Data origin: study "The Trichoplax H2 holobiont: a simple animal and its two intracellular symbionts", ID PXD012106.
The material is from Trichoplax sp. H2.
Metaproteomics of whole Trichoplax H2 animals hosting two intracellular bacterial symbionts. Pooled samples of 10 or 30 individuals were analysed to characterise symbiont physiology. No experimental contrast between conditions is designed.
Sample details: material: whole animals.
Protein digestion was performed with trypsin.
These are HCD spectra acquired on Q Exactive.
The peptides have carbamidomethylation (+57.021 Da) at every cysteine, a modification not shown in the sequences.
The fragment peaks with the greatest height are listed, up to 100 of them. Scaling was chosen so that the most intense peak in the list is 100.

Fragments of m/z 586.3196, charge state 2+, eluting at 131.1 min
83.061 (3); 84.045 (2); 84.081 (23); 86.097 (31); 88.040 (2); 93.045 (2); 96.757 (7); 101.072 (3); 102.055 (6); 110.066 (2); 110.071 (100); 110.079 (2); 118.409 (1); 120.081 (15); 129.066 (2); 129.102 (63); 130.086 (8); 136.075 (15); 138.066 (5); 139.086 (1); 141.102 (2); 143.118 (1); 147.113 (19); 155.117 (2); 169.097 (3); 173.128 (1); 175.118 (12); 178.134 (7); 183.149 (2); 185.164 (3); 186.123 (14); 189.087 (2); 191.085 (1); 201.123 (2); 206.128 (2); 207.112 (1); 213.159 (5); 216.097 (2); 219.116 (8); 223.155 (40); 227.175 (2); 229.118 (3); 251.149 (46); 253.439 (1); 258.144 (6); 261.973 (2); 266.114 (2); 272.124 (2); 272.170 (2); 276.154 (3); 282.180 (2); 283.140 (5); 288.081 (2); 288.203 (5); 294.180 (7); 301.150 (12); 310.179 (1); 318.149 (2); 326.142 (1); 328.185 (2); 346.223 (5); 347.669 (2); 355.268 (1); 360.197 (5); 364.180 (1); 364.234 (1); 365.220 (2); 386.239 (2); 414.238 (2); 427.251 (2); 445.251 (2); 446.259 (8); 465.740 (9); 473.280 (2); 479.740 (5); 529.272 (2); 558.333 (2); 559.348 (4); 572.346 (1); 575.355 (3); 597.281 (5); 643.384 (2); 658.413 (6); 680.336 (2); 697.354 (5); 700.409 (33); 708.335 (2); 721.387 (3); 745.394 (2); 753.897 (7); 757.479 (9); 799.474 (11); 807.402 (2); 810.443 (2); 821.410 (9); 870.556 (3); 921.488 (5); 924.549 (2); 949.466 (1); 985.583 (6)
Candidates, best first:
1. HLMSQPLAFK | confident
Mods: none | Formula: C54H86N14O13S | Calculated mass: 1170.6219 Da | Mass error: +2.3 ppm | Cleavages seen: 6 of 9 | Protein: Hcy-binding domain-containing protein (TRIADDRAFT_63716, B3RR62) | Location: 283-292 | Precursor neutral mass: 1170.625 Da | Order not fixed by the main ion series: H1-L2, M3-Q5
Fragment ions:
147.113,y1
294.180,y2
365.220,y3
575.355,y5
921.488,y8
251.149,b2
597.281,b5
347.669,b6++
129.102,y1-H2O
130.086,y1-NH3
558.333,y5-NH3
364.180,b3-H2O
223.155,a2
216.097,internal SQ
282.180,internal PLA
84.045,immonium Q-NH3
84.081,immonium K-NH3
86.097,immonium L/I
101.072,immonium Q
110.071,immonium H
120.081,immonium F
Probably co-isolated: GKDIVVLGIEK, charge 2, m/z 585.86; its peaks: b2 186.123, y2 276.154, b3 301.150, y4 446.259, y5 559.348, y6 658.413, y7 757.479